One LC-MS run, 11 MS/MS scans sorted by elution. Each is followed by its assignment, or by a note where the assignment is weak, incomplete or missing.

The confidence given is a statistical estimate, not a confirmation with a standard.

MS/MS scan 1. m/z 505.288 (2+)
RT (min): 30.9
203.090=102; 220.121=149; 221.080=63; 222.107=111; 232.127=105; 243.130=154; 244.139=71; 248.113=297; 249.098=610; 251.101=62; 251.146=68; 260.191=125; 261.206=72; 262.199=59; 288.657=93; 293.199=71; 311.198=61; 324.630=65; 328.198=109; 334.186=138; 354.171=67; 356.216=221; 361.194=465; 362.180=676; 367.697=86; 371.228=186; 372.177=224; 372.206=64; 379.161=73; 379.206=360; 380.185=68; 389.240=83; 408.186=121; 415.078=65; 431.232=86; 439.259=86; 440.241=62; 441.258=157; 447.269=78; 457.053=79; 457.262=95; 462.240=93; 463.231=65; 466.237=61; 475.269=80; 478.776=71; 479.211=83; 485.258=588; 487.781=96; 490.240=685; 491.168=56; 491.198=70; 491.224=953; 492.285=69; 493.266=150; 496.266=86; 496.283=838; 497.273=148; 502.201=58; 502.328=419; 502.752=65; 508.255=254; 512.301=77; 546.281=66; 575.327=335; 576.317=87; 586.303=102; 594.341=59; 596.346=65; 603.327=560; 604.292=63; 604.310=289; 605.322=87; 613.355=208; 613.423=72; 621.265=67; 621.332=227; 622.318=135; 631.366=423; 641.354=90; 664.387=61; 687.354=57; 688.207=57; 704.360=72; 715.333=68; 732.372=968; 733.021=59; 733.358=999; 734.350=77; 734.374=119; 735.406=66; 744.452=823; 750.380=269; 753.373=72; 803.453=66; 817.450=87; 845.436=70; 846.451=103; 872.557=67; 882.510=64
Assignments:
248.113	b2-H2O
249.098	b2-NH3
356.216	int. LEI
361.194	b3-H2O
362.180	b3-NH3
371.228	y3-H2O
372.177	int. EIE
372.206	y3-NH3
379.206	b3
389.240	y3
441.258	y7++
485.258	int. LEIE
490.240	b4-H2O
491.224	b4-NH3
496.283	p-H2O++
502.328	y4
508.255	b4
603.327	b5-H2O
604.310	b5-NH3
613.355	y5-H2O
621.332	b5
631.366	y5
732.372	b6-H2O
733.358	b6-NH3
744.452	y6
750.380	b6
845.436	b7-H2O
846.451	b7-NH3
Proposed peptide: QHLEIELK
Match confidence: secure, 99%
Also possible: none found

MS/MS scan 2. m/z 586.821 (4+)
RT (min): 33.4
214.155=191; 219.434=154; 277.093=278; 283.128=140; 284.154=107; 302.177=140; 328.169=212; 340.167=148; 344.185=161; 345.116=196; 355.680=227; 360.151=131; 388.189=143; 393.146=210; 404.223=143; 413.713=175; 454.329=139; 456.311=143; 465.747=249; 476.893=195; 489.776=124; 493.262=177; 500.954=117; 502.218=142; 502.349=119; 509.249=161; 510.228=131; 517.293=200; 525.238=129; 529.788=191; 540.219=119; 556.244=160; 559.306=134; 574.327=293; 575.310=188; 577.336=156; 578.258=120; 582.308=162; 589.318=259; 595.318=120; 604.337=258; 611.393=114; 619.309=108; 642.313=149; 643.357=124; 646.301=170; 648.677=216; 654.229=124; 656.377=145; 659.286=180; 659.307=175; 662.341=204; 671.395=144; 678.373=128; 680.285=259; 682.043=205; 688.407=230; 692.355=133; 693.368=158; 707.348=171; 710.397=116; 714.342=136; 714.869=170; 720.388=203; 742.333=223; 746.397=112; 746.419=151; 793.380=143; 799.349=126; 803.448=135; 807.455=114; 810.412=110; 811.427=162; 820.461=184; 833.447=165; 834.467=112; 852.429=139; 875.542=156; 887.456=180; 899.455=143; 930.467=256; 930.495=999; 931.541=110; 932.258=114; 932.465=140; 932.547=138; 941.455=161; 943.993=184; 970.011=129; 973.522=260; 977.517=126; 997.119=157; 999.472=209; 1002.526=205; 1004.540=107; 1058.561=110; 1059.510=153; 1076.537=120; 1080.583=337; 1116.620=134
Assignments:
302.177	b3
355.680	b7++
465.747	y10++
517.293	y5
529.788	y11++
582.308	p-H2O++++
595.318	b6
604.337	y6
648.677	y19+++
746.397	y8
793.380	b8-H2O
833.447	y9
930.495	y10
943.993	y18++
1059.510	b10
Proposed peptide: STLVGHDTFTKVKPSAASIDAAK
Match confidence: secure, 99%
Also possible: none found

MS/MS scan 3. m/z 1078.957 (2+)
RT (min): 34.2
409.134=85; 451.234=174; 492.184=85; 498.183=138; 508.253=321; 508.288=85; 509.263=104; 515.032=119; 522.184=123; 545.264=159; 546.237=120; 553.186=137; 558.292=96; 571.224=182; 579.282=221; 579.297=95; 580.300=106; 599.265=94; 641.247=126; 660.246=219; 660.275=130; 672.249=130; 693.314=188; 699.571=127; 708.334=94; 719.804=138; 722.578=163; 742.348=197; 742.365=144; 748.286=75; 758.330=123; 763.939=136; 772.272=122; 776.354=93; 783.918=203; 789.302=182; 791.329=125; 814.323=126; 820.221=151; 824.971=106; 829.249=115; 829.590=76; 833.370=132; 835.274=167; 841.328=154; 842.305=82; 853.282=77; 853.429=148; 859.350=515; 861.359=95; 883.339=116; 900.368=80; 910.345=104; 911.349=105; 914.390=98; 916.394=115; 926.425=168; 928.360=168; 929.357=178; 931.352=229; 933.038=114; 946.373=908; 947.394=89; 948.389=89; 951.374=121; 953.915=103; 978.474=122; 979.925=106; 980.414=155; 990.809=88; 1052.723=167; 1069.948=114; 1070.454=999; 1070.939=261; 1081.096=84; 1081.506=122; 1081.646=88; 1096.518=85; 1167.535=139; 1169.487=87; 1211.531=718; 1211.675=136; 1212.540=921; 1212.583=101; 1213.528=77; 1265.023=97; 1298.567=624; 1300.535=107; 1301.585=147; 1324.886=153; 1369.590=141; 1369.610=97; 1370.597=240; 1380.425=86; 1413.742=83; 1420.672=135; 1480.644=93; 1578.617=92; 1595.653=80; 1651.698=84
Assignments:
451.234	y3
508.253	y4
579.282	y5
660.246	b6
742.348	y6
841.328	b8-H2O
842.305	b8-NH3
859.350	b8
914.390	y16++
928.360	b9-H2O
929.357	b9-NH3
946.373	b9
1069.948	p-H2O++
1070.454	p-NH3++
1211.531	y10
1212.540	y10 isotope
1298.567	y11
1300.535	b12
1369.610	y12
1480.644	y13-NH3
1578.617	b14
1595.653	y14-NH3
Proposed peptide: AEENTDQASPQEDYAGFER
Match confidence: secure, 99%
Also possible: none found

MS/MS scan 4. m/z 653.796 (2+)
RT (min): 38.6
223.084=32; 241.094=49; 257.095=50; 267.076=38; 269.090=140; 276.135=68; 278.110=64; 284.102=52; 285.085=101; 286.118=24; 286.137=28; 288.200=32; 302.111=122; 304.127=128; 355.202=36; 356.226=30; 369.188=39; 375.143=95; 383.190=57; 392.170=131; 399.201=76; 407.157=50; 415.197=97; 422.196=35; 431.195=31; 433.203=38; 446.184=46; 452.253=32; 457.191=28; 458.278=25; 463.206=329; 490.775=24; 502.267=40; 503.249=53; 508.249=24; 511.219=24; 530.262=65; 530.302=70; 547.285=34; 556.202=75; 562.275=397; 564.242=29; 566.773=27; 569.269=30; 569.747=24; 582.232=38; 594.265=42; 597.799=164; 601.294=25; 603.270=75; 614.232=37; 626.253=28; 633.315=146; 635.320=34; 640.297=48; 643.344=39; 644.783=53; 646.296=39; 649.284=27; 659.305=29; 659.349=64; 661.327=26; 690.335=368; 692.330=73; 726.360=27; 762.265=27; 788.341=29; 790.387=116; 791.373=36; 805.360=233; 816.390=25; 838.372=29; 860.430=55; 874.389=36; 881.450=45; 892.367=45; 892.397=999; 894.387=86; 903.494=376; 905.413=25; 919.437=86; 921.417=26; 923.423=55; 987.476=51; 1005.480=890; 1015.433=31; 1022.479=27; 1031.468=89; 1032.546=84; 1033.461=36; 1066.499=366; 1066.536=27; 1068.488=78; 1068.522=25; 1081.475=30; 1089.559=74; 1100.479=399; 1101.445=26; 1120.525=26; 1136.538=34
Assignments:
284.102	b2-H2O
302.111	b2
415.197	b3
503.249	y8++
644.783	p-H2O++
874.389	y7-H2O
892.397	y7
987.476	y8-H2O
1005.480	y8
1120.525	y9
Proposed peptide: WDLVC[Carbamidomethyl]DNAWK
Match confidence: favoured, 65%
Also possible: none found
Looks chimeric with: IKFEMEQNLR, 2+, precursor 654.34. Ions: y4 530.302, y5 659.349, y6 790.387, y8 1066.499

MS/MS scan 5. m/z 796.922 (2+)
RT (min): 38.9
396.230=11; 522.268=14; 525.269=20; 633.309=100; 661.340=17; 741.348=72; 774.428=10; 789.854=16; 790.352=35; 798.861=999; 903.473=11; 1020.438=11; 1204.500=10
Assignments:
1020.438	b8
Proposed peptide: VRNNYDEEIISLK
Match confidence: uncertain, 60%
Also possible: none found

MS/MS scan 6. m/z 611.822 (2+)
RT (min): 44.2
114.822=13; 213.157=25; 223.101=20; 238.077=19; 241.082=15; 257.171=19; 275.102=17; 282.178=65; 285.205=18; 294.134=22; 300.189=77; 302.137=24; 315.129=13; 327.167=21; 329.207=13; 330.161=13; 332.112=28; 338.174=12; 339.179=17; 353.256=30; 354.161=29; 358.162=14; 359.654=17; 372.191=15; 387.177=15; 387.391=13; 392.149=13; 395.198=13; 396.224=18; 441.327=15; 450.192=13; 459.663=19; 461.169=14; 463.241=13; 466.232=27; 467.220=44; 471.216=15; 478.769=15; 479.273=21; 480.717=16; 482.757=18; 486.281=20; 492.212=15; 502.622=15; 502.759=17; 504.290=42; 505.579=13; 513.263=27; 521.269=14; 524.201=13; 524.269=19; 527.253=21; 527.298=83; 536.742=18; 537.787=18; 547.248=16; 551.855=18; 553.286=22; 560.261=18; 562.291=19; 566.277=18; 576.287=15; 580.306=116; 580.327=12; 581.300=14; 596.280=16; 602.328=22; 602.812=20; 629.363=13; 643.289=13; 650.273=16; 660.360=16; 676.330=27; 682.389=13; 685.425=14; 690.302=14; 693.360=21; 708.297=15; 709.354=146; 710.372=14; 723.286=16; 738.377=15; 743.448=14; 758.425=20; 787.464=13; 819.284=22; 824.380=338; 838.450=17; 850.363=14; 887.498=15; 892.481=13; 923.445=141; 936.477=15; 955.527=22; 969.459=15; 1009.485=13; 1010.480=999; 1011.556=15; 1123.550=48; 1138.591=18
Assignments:
213.157	b2
282.178	b3-H2O
300.189	b3
358.162	int. DEL
450.192	y3-NH3
467.220	y3
553.286	y9-H2O++
562.291	y9++
580.306	y4
602.812	p-H2O++
709.354	y5
824.380	y6
923.445	y7
1010.480	y8
1123.550	y9
Proposed peptide: VISVDELEYR
Match confidence: secure, 99%
Also possible: none found

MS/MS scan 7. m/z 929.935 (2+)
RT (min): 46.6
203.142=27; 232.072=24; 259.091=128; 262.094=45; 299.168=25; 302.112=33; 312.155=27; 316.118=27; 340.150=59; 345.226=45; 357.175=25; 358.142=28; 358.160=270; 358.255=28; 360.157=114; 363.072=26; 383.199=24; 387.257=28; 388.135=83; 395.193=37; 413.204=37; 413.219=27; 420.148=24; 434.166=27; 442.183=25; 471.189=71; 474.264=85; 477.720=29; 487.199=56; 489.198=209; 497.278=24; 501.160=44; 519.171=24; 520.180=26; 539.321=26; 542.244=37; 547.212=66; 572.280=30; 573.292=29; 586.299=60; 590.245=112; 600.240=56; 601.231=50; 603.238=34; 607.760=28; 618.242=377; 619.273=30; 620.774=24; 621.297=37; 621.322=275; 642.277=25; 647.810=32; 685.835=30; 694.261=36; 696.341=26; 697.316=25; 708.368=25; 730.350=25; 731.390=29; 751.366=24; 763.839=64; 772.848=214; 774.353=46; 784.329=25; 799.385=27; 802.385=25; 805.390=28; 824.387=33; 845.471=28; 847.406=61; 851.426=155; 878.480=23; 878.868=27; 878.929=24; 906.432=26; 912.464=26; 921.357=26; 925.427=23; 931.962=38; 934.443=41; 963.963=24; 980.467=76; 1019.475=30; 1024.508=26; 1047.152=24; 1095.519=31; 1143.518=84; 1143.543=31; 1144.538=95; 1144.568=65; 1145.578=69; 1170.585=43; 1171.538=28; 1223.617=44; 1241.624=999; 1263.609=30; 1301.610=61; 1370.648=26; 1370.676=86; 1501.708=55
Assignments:
259.091	b2
340.150	b3-H2O
358.142	int. MEP
358.160	b3
360.157	int. EVM
388.135	int. EEE
471.189	b4-H2O
489.198	b4
590.245	a5
600.240	b5-H2O
618.242	b5
621.322	y11++
685.835	y12++
751.366	y13++
805.390	y7
925.427	b8
934.443	y8
1144.568	y10
1145.578	y10 isotope
1223.617	y11-H2O
1241.624	y11
1370.676	y12
1501.708	y13
Proposed peptide: EEVMEPPLEEESLEAK
Match confidence: probable, 90%
Also possible: none found

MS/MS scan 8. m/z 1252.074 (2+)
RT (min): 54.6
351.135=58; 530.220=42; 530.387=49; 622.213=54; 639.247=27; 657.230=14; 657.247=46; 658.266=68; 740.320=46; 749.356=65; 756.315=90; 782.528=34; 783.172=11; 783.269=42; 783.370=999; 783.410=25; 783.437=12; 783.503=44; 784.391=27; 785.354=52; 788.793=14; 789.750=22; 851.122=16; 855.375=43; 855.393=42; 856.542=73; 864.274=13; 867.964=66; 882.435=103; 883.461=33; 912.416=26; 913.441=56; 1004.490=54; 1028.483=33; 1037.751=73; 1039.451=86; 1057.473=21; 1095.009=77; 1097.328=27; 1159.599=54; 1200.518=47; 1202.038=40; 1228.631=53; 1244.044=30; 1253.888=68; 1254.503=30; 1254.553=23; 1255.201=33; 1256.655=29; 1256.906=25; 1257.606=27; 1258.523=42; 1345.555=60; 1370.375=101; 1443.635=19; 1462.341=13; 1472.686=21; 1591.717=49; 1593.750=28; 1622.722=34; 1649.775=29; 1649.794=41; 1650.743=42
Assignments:
639.247	b6-H2O
657.247	b6
756.315	b7
783.370	y7
855.393	b8
882.435	y8
912.416	b9
1258.523	b13
1345.555	b14
1591.717	y15
Proposed peptide: SYGGYEVVGGSSDSYLVPGMTYSK
Match confidence: probable, 90%
Also possible: none found

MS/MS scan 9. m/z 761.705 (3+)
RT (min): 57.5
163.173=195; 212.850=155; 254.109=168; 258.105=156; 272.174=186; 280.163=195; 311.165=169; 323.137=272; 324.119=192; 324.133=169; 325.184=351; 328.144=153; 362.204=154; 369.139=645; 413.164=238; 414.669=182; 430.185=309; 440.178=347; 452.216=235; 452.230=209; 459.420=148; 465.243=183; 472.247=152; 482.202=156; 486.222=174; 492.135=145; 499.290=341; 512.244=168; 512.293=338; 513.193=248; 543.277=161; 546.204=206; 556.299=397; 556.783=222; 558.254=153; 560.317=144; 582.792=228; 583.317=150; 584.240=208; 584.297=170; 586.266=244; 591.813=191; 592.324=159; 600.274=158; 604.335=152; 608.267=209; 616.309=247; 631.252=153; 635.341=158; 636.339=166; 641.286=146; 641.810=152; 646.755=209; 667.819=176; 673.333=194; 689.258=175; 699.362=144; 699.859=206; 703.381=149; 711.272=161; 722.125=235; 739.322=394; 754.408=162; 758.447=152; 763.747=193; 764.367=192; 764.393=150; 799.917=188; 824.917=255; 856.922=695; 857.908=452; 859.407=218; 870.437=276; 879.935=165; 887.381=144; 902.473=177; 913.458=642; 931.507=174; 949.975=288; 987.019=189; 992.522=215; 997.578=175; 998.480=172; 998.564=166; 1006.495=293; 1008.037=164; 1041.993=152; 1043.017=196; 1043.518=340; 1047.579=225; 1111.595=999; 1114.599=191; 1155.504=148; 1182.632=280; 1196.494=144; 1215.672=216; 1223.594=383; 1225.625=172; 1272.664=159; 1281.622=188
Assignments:
254.109	b3-H2O
369.139	b4-H2O
440.178	b5-H2O
512.293	y4
556.299	y9++
591.813	y10++
635.341	y11++
699.362	y13++
699.859	y13++ isotope
739.322	b8-H2O
754.408	y6
824.917	y16-CH4SO++
856.922	y16++
913.458	y17++
1006.495	y19++
1041.993	y20++
1111.595	y9
1182.632	y10
Proposed peptide: EAADAIDAEGASAPLM[Oxidation]ELLHSR
Match confidence: probable, 90%
Also possible: none found

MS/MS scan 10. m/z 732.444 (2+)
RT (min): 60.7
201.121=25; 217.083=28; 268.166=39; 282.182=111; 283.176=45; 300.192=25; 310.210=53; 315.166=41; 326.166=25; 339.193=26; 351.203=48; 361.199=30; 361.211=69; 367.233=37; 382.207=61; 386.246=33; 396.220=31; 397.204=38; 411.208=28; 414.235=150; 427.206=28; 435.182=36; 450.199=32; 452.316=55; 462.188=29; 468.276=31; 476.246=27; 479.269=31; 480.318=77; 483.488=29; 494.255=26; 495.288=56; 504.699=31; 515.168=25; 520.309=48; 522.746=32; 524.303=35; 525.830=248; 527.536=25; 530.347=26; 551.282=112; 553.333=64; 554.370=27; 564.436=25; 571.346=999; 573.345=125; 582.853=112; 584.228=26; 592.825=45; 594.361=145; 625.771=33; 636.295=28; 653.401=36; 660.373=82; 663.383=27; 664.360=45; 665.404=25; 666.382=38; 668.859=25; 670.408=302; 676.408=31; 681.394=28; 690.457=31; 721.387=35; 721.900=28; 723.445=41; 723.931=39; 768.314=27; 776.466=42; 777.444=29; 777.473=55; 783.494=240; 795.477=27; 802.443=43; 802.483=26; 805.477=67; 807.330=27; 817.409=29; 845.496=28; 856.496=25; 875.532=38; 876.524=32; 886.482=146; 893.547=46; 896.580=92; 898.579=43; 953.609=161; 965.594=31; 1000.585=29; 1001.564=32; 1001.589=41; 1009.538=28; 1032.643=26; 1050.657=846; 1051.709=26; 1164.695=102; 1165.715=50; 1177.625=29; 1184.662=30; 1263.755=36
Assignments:
201.121	b2
268.166	int. PGL
282.182	b3-H2O
300.192	b3
310.210	int. LVP
315.166	int. TVN
361.211	y3
382.207	int. NPGL
396.220	b4-H2O
397.204	b4-NH3
414.235	b4
480.318	int. PGLLV
494.255	b5-NH3
525.830	y10++
551.282	b6-NH3
553.333	y5-H2O
571.346	y5
582.853	y11++
653.401	a7
663.383	b7-H2O
664.360	b7-NH3
670.408	y6
681.394	b7
723.445	p-H2O++
723.931	p-NH3++
776.466	b8-H2O
777.444	b8-NH3
783.494	y7
875.532	b9-H2O
876.524	b9-NH3
893.547	b9
896.580	y8
953.609	y9
1032.643	y10-H2O
1050.657	y10
1164.695	y11
1263.755	y12
Proposed peptide: VTVNPGLLVPLDVK
Match confidence: secure, 99%
Also possible: none found

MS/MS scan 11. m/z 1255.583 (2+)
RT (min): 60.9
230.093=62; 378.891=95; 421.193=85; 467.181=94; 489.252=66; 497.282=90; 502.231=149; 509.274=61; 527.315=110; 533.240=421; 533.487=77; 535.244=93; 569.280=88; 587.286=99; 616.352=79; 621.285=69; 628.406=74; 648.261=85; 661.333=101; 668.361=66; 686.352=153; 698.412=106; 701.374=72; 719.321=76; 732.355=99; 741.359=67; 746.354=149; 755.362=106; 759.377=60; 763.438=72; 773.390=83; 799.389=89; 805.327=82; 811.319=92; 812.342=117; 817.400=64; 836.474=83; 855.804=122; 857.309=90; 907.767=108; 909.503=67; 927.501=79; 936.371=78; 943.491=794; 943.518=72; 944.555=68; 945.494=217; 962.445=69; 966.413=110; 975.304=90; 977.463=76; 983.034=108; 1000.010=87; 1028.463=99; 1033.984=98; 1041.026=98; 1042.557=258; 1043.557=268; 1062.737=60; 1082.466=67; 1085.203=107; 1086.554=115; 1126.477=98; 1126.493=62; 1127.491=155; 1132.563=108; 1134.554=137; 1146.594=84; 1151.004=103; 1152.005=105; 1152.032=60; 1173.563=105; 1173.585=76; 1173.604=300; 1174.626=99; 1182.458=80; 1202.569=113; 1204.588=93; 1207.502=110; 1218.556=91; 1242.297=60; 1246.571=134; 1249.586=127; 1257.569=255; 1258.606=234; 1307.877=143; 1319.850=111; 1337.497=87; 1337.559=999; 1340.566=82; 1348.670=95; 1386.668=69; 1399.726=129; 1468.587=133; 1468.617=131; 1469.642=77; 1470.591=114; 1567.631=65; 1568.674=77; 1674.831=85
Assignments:
502.231	b4
533.240	y4
648.261	y5
686.352	b6
755.362	b7-H2O
773.390	b7
811.319	y6
943.491	b9
1042.557	b10
1043.557	b10 isotope
1173.604	b11
1246.571	p-H2O++
1337.559	y12
1468.617	y13
Proposed peptide: VLEC[Carbamidomethyl]LASGIVMPDGSGIYDPC[Carbamidomethyl]EK
Match confidence: probable, 90%
Also possible: none found

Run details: Organism of origin: Homo sapiens. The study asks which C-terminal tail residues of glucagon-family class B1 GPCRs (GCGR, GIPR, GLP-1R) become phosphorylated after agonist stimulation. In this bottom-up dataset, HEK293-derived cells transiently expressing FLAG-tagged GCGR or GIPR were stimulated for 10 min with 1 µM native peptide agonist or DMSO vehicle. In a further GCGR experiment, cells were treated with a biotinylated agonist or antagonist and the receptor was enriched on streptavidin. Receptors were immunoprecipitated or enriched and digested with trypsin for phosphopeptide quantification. Cleaved with trypsin.